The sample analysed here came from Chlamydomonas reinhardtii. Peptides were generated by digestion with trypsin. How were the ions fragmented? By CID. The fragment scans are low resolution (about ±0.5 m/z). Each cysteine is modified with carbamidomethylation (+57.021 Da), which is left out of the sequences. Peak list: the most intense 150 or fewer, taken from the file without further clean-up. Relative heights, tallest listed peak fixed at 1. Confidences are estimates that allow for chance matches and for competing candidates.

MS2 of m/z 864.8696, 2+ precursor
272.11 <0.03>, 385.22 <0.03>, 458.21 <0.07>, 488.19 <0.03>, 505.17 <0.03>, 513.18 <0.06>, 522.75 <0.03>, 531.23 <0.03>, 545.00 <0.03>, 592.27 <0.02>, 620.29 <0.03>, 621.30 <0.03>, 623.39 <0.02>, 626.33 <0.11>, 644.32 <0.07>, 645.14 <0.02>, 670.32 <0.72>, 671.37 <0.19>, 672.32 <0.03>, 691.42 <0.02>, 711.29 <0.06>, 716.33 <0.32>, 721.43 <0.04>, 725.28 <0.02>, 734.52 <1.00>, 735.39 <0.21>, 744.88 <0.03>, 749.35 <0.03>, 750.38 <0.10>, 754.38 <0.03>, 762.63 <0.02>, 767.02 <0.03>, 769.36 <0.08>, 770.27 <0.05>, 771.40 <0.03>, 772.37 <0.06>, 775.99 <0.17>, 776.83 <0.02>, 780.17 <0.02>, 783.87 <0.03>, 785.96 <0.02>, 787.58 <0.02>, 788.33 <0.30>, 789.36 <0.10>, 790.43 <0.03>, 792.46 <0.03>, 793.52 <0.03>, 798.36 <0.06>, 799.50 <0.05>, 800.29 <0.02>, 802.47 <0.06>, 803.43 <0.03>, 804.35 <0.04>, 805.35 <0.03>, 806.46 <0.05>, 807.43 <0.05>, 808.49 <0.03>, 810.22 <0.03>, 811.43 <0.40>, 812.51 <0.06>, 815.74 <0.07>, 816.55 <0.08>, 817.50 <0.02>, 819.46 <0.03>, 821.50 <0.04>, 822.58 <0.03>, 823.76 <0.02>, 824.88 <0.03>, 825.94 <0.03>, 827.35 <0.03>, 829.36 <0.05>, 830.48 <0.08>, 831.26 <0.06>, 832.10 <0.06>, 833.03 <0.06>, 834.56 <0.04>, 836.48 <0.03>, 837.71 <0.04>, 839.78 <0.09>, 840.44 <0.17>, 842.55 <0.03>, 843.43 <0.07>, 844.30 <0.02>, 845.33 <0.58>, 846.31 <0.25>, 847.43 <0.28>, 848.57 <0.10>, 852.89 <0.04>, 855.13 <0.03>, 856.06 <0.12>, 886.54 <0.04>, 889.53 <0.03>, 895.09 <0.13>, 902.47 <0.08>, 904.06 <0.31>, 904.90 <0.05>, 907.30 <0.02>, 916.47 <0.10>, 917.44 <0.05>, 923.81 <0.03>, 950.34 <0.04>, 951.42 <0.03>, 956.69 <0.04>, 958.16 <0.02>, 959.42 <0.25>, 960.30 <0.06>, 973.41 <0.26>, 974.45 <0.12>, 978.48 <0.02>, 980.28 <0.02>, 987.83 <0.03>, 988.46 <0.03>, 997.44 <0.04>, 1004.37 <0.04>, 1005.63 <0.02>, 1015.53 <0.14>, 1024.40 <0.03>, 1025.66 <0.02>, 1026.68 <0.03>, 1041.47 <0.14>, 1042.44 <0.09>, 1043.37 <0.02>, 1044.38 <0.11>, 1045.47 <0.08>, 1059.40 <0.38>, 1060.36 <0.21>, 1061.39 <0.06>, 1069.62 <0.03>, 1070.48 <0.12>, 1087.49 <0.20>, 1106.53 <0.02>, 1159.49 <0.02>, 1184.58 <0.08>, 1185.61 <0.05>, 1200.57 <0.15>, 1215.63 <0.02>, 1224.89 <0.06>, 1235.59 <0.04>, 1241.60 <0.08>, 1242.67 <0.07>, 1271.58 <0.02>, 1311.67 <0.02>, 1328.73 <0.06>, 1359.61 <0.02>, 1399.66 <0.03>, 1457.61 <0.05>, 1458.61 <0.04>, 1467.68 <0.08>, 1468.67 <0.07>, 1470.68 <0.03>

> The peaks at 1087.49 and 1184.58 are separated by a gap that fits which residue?
The observed gap, 97.09, agrees with the residue mass of proline (P), 97.05.

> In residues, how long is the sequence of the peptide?
Number of residues: 16.

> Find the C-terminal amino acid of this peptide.
Arginine (R).

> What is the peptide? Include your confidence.
  CTPEGPCSAVPDGEPR | 99%

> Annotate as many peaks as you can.
272.11 -> y2 | 458.21 -> y4 | 488.19 -> b4 | 670.32 -> y6 | 671.37 -> y6 isotope | 734.52 -> y14++ | 769.36 -> y7 | 770.27 -> y7 isotope | 775.99 -> y15-H2O++ | 840.44 -> y8 | 856.06 -> prec-H2O++ | 1041.47 -> b10-H2O | 1042.44 -> b10-H2O isotope | 1059.40 -> b10 | 1060.36 -> b10 isotope | 1070.48 -> y10-NH3 | 1087.49 -> y10 | 1184.58 -> y11 | 1185.61 -> y11 isotope | 1241.60 -> y12 | 1242.67 -> y12 isotope | 1271.58 -> b12 | 1457.61 -> b14 | 1458.61 -> b14 isotope | 1467.68 -> y14 | 1468.67 -> y14 isotope

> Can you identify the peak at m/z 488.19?
That peak, m/z 488.19, is b4: the first 4 residues (CTPE), charge 1+.